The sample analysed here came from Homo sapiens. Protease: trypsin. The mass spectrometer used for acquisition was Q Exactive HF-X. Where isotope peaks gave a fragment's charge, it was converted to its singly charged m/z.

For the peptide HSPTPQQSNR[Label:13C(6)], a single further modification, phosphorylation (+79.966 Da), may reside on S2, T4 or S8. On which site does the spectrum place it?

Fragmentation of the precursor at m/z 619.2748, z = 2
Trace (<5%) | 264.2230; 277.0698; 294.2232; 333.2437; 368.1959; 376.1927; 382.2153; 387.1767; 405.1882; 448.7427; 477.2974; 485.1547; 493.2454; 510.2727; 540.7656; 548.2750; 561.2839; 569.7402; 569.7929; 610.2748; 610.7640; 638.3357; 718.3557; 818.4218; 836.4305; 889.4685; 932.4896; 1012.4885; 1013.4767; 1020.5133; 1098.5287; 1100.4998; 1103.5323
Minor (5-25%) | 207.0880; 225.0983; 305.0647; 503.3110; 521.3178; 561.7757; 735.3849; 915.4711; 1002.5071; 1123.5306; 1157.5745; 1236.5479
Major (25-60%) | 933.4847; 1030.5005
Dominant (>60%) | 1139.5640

The fragment evidence, b2 at 305.0647, y7 at 836.4305 and y8 at 933.4847, agrees with S2 but not with T4. The site that agrees with b2 at 305.0647, y6 at 735.3849 and y8 at 933.4847 is S2 and not S8. The site is S2: HS[Phospho]PTPQQSNR[Label:13C(6)].

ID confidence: confident
Peak assignments: 382.2153: y3, 510.2727: y4, 638.3357: y5, 735.3849: y6, 368.1959: y6^2+, 836.4305: y7, 933.4847: y8, 305.0647: b2, 493.2454: y4-17, 718.3557: y6-17, 818.4218: y7-18, 915.4711: y8-18, 1002.5071: y9-98, 207.0880: b2-98, 405.1882: b4-98, 485.1547: b4-18, 277.0698: a2, 610.2748: p-18^2+, 610.7640: p-17^2+